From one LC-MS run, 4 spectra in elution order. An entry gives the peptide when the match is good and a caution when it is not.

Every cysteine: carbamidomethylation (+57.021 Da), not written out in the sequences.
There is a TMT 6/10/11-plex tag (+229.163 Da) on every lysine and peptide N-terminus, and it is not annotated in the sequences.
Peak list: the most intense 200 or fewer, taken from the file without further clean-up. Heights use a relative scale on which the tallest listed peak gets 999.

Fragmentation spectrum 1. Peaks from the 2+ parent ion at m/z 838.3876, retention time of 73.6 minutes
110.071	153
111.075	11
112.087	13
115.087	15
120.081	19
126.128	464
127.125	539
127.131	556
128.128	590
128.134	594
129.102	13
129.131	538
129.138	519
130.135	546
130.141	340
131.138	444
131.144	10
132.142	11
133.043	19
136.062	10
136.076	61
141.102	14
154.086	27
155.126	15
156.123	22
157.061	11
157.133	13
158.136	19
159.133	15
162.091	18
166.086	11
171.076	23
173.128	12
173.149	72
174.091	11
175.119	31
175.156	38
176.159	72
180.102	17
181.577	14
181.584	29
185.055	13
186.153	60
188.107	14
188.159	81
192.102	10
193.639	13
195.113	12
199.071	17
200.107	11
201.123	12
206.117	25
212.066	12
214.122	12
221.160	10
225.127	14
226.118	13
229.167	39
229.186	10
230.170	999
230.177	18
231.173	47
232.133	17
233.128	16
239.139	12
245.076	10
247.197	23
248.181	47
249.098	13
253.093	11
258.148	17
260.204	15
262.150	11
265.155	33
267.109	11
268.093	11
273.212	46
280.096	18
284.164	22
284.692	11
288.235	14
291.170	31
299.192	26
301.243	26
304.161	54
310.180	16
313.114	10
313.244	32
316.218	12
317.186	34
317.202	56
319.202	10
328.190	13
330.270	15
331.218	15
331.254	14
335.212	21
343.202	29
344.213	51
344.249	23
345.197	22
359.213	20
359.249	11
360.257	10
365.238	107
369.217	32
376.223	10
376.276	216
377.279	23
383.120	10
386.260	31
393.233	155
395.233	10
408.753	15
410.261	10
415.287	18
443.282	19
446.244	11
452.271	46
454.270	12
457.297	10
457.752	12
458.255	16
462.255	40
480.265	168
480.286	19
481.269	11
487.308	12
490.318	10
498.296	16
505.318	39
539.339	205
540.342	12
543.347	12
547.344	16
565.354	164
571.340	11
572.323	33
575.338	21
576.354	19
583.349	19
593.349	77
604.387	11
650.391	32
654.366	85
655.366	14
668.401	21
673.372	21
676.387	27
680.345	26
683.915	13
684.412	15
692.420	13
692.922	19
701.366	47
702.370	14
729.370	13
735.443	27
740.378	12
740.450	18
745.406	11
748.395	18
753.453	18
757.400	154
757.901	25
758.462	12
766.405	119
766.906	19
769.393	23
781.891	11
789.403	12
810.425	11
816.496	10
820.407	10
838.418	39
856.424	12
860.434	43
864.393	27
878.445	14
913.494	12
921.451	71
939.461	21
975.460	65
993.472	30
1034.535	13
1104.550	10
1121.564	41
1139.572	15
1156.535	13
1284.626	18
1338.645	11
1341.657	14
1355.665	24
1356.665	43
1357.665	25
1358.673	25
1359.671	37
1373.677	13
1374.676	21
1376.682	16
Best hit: YSIM(ox)S(ph)DDYK, probability 0.99
Backbone bonds with an ion: 8 of 8 | Order taken from the database: none
Labelled peaks:
| m/z | ion |
|---|---|
| 376.276 | y1 |
| 539.339 | y2 |
| 654.366 | y3 |
| 769.393 | y4 |
| 393.233 | b1 |
| 480.265 | b2 |
| 593.349 | b3 |
| 740.378 | b4 |
| 359.249 | y1-17 |
| 462.255 | b2-18 |
| 575.338 | b3-18 |
| 676.387 | b4-64 |
| 365.238 | a1 |
| 452.271 | a2 |
| 565.354 | a3 |
| 789.403 | prec-98^2 |
| 136.076 | Imm-Y |
| 230.170 | whole tag |
| 126.128 | tag reporter |
| 127.125 | tag reporter |
| 127.131 | tag reporter |
| 128.128 | tag reporter |
| 128.134 | tag reporter |
| 129.131 | tag reporter |
| 129.138 | tag reporter |
| 130.135 | tag reporter |
| 130.141 | tag reporter |
| 131.138 | tag reporter |
| 131.144 | tag reporter |
| 132.142 | tag reporter+i |
| 231.173 | whole tag+i |
| 377.279 | y1+i |
| 481.269 | b2+i |
| 540.342 | y2+i |
| 655.366 | y3+i |

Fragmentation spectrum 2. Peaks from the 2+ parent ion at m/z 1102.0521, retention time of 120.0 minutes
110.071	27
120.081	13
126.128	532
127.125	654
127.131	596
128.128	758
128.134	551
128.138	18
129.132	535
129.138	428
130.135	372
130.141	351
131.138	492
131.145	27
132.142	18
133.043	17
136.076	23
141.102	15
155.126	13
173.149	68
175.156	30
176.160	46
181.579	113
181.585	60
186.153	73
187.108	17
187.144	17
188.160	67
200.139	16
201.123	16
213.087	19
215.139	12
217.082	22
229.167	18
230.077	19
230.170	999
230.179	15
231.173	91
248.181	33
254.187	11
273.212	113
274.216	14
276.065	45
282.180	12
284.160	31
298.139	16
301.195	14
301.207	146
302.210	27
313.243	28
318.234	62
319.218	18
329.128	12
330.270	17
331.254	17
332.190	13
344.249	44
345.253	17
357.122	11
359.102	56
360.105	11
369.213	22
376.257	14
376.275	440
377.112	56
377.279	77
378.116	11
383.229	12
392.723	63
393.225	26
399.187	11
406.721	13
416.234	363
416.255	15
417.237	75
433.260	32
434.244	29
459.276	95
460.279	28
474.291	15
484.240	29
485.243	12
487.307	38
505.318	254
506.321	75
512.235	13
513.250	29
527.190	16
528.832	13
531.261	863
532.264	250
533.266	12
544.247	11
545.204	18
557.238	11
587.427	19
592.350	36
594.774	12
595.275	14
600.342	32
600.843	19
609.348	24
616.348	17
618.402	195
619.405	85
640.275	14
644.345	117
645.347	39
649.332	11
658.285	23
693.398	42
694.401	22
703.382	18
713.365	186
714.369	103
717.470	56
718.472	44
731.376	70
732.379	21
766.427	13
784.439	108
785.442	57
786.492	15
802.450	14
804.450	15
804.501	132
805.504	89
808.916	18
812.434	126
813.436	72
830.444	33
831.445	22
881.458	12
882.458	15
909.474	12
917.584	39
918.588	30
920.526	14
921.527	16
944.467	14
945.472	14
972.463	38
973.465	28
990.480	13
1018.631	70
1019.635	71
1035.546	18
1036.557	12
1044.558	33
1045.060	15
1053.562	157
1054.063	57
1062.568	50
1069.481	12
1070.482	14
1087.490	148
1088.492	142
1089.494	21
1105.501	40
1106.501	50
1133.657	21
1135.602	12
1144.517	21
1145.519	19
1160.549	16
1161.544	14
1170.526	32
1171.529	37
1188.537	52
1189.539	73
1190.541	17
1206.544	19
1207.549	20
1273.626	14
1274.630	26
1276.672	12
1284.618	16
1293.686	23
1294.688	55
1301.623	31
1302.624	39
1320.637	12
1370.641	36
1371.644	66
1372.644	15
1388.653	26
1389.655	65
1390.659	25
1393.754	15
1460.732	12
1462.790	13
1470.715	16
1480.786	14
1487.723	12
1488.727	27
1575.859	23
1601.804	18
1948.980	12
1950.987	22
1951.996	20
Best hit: ADDIS(ph)VCDTISVIEK, probability 0.99
Backbone bonds with an ion: 13 of 14 | Order taken from the database: S5-V6
Labelled peaks:
| m/z | ion |
|---|---|
| 376.275 | y1 |
| 505.318 | y2 |
| 618.402 | y3 |
| 717.470 | y4 |
| 804.501 | y5 |
| 917.584 | y6 |
| 1018.631 | y7 |
| 1133.657 | y8 |
| 1293.686 | y9 |
| 301.207 | b1 |
| 416.234 | b2 |
| 531.261 | b3 |
| 644.345 | b4 |
| 487.307 | y2-18 |
| 786.492 | y5-18 |
| 1276.672 | y9-17 |
| 513.250 | b3-18 |
| 713.365 | b5-98 |
| 812.434 | b6-98 |
| 972.463 | b7-98 |
| 1087.490 | b8-98 |
| 1188.537 | b9-98 |
| 1301.623 | b10-98 |
| 1388.653 | b11-98 |
| 1487.723 | b12-98 |
| 273.212 | a1 |
| 616.348 | a4 |
| 187.108 | internal SV |
| 187.144 | internal TI-28 |
| 201.123 | internal IS |
| 215.139 | internal TI |
| 217.082 | internal DT |
| 276.065 | internal CD |
| 359.102 | internal CDT-18 |
| 377.112 | internal CDT |
| 133.043 | Imm-C(cam) |
| 230.170 | whole tag |
| 126.128 | tag reporter |
| 127.125 | tag reporter |
| 127.131 | tag reporter |
| 128.128 | tag reporter |
| 128.134 | tag reporter |
| 128.138 | tag reporter |
| 129.132 | tag reporter |
| 129.138 | tag reporter |
| 130.135 | tag reporter |
| 130.141 | tag reporter |
| 131.138 | tag reporter |
| 131.145 | tag reporter |
| 132.142 | tag reporter+i |
| 231.173 | whole tag+i |
| 274.216 | a1+i |
| 302.210 | b1+i |
| 360.105 | internal CDT-18+i |
| 377.279 | y1+i |
| 378.116 | internal CDT+i |
| 417.237 | b2+i |
| 506.321 | y2+i |
| 532.264 | b3+i |
| 533.266 | b3+2i |
| 619.405 | y3+i |
| 645.347 | b4+i |
| 714.369 | b5-98+i |
| 718.472 | y4+i |
| 805.504 | y5+i |
| 813.436 | b6-98+i |
| 918.588 | y6+i |
| 973.465 | b7-98+i |
| 1019.635 | y7+i |
| 1088.492 | b8-98+i |
| 1089.494 | b8-98+2i |
| 1189.539 | b9-98+i |
| 1190.541 | b9-98+2i |
| 1302.624 | b10-98+i |

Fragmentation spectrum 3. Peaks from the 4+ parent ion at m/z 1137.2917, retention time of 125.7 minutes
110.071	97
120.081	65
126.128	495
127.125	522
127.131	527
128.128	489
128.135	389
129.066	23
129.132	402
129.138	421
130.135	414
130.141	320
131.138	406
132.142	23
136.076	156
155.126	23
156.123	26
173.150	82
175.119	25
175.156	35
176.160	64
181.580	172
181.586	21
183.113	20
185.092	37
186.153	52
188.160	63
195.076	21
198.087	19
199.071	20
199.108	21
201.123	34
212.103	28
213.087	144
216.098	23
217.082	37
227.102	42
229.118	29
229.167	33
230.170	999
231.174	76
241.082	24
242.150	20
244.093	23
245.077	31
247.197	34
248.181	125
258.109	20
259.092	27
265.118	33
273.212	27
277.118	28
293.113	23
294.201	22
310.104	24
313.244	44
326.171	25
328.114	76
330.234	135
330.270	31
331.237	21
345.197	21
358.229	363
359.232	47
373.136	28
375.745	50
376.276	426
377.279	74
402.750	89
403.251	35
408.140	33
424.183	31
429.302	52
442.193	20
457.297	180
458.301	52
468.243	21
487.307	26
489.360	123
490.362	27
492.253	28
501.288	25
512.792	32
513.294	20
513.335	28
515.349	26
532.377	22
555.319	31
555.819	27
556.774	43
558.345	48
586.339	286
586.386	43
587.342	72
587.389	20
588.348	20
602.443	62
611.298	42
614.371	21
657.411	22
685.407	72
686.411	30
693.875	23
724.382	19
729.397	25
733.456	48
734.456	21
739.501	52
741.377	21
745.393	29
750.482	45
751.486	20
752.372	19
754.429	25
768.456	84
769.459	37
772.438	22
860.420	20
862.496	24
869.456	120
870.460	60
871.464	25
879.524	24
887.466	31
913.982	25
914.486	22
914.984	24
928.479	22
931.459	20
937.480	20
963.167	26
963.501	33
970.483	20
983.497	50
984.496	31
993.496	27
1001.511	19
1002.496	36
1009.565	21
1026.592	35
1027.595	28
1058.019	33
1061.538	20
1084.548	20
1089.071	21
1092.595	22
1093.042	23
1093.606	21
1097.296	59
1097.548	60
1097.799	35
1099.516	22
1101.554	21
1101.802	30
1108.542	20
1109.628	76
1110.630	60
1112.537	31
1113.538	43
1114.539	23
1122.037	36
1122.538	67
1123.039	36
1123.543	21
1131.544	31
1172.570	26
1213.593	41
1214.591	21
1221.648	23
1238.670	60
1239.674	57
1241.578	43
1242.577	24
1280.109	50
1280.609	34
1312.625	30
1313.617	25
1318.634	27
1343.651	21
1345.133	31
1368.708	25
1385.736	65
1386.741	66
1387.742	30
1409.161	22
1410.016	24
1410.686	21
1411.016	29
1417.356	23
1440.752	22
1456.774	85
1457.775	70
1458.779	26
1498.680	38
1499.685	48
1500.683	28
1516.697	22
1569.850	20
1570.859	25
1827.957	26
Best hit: QVEVS(ph)DNEEAADKEEEVTDEQLAFEM(ox)FEFARK, probability 0.90
Backbone bonds with an ion: 9 of 31 | Order taken from the database: S5-M26, F29-A30
Labelled peaks:
| m/z | ion |
|---|---|
| 376.276 | y1 |
| 532.377 | y2 |
| 750.482 | y4 |
| 375.745 | y4^2 |
| 879.524 | y5 |
| 1026.592 | y6 |
| 358.229 | b1 |
| 457.297 | b2 |
| 586.339 | b3 |
| 685.407 | b4 |
| 515.349 | y2-17 |
| 586.386 | y3-17 |
| 733.456 | y4-17 |
| 862.496 | y5-17 |
| 1009.565 | y6-17 |
| 1109.628 | y7-64 |
| 1238.670 | y8-64 |
| 1385.736 | y9-64 |
| 1456.774 | y10-64 |
| 752.372 | y10-17^2 |
| 754.429 | b5-98 |
| 869.456 | b6-98 |
| 983.497 | b7-98 |
| 1112.537 | b8-98 |
| 1241.578 | b9-98 |
| 1312.625 | b10-98 |
| 1498.680 | b12-98 |
| 928.479 | b13-98^2 |
| 1122.037 | b16-98^2 |
| 330.234 | a1 |
| 429.302 | a2 |
| 558.345 | a3 |
| 657.411 | a4 |
| 258.109 | internal AAD |
| 373.136 | internal NEE |
| 424.183 | internal FEF |
| 745.393 | internal KEEE |
| 120.081 | Imm-F |
| 230.170 | whole tag |
| 126.128 | tag reporter |
| 127.125 | tag reporter |
| 127.131 | tag reporter |
| 128.128 | tag reporter |
| 128.135 | tag reporter |
| 129.132 | tag reporter |
| 129.138 | tag reporter |
| 130.135 | tag reporter |
| 130.141 | tag reporter |
| 131.138 | tag reporter |
| 132.142 | tag reporter+i |
| 231.174 | whole tag+i |
| 331.237 | a1+i |
| 359.232 | b1+i |
| 377.279 | y1+i |
| 458.301 | b2+i |
| 587.342 | b3+i |
| 587.389 | y3-17+i |
| 588.348 | b3+2i |
| 686.411 | b4+i |
| 734.456 | y4-17+i |
| 751.486 | y4+i |
| 870.460 | b6-98+i |
| 871.464 | b6-98+2i |
| 984.496 | b7-98+i |
| 1027.595 | y6+i |
| 1110.630 | y7-64+i |
| 1122.538 | b16-98^2+i |
| 1123.039 | b16-98^2+2i |
| 1123.543 | b16-98^2+3i |
| 1239.674 | y8-64+i |
| 1242.577 | b9-98+i |
| 1386.741 | y9-64+i |
| 1387.742 | y9-64+2i |
| 1457.775 | y10-64+i |
| 1458.779 | y10-64+2i |
| 1499.685 | b12-98+i |
| 1500.683 | b12-98+2i |

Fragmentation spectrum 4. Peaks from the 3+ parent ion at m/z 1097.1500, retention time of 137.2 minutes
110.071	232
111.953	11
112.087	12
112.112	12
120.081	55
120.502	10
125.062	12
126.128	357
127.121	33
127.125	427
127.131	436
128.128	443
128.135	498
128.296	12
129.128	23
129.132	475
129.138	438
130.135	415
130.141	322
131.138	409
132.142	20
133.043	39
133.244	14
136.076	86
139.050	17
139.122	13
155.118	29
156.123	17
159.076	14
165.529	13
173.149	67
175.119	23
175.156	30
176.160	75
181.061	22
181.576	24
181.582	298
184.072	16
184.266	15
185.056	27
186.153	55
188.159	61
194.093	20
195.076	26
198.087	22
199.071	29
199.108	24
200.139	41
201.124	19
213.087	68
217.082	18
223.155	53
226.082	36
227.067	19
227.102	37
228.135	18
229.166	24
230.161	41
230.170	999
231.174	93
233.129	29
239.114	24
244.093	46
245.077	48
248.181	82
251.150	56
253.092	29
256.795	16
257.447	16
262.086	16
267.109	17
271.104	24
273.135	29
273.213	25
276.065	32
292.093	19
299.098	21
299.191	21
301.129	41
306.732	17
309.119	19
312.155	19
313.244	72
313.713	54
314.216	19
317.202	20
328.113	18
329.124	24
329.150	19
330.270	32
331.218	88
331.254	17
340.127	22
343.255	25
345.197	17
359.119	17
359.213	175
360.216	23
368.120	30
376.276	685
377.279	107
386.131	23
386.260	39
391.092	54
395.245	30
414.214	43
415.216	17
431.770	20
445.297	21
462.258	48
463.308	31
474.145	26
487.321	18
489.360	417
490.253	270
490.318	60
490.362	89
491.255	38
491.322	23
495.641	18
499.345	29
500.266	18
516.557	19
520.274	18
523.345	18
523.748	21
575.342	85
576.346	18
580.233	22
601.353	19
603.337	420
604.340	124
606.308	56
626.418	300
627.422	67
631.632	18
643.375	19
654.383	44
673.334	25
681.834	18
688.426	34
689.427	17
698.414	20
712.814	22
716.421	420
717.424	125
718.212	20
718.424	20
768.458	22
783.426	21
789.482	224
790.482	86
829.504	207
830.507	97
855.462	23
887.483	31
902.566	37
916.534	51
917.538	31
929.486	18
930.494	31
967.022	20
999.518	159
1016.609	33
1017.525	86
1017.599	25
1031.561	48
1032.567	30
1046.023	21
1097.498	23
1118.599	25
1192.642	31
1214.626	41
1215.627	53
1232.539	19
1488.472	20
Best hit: EMLLLSDSNSS(ph)S(ph)TCDDENIYHLK, probability 0.20; EMLLLSDSNS(ph)S(ph)STCDDENIYHLK, probability 0.20; EMLLLSDSNS(ph)SS(ph)TCDDENIYHLK, probability 0.15; EMLLLSDSNSS(ph)ST(ph)CDDENIYHLK, probability 0.10
The fragments leave the site open.
Labelled peaks, taking the likeliest candidate:
| m/z | ion |
|---|---|
| 376.276 | y1 |
| 489.360 | y2 |
| 626.418 | y3 |
| 313.713 | y3^2 |
| 789.482 | y4 |
| 395.245 | y4^2 |
| 902.566 | y5 |
| 1016.609 | y6 |
| 359.213 | b1 |
| 490.253 | b2 |
| 603.337 | b3 |
| 716.421 | b4 |
| 829.504 | b5 |
| 916.534 | b6 |
| 1031.561 | b7 |
| 1118.599 | b8 |
| 698.414 | b4-18 |
| 1214.626 | b9-18 |
| 331.218 | a1 |
| 462.258 | a2 |
| 575.342 | a3 |
| 688.426 | a4 |
| 200.139 | internal NI-28 |
| 201.124 | internal LS |
| 217.082 | internal DE-28 |
| 223.155 | internal HL-28 |
| 226.082 | internal EN-18 |
| 227.067 | internal DE-18 |
| 228.135 | internal NI |
| 244.093 | internal EN |
| 245.077 | internal DE |
| 251.150 | internal HL |
| 262.086 | internal TC |
| 273.135 | internal YH-28 |
| 276.065 | internal CD |
| 301.129 | internal YH |
| 359.119 | internal DEN |
| 391.092 | internal CDD |
| 414.214 | internal IYH |
| 474.145 | internal DDEN |
| 110.071 | Imm-H |
| 133.043 | Imm-C(cam) |
| 136.076 | Imm-Y |
| 230.170 | whole tag |
| 126.128 | tag reporter |
| 127.121 | tag reporter |
| 127.125 | tag reporter |
| 127.131 | tag reporter |
| 128.128 | tag reporter |
| 128.135 | tag reporter |
| 129.128 | tag reporter |
| 129.132 | tag reporter |
| 129.138 | tag reporter |
| 130.135 | tag reporter |
| 130.141 | tag reporter |
| 131.138 | tag reporter |
| 132.142 | tag reporter+i |
| 231.174 | whole tag+i |
| 314.216 | y3^2+i |
| 360.216 | b1+i |
| 377.279 | y1+i |
| 415.216 | internal IYH+i |
| 490.362 | y2+i |
| 491.255 | b2+i |
| 576.346 | a3+i |
| 604.340 | b3+i |
| 627.422 | y3+i |
| 689.427 | a4+i |
| 717.424 | b4+i |
| 718.424 | b4+2i |
| 790.482 | y4+i |
| 830.507 | b5+i |
| 917.538 | b6+i |
| 1032.567 | b7+i |
| 1215.627 | b9-18+i |

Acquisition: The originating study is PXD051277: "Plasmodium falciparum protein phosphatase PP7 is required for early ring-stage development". organism=Plasmodium falciparum 3D7. Sample conditions: strain: 3D7 DiCre PP7-HA:loxP; material: schizonts (saponin-lysed parasite pellet); medium: RPMI 1640 with Albumax II in human erythrocytes; extract: SMOAC phosphopeptide enrichment, basic reversed-phase fractionation; tmt channels: vehicle (DMSO) vs rapamycin-induced PP7 disruption, 5 each; fraction: fraction 4. Enzyme used for proteolysis: trypsin. Measured on Orbitrap Eclipse (HCD).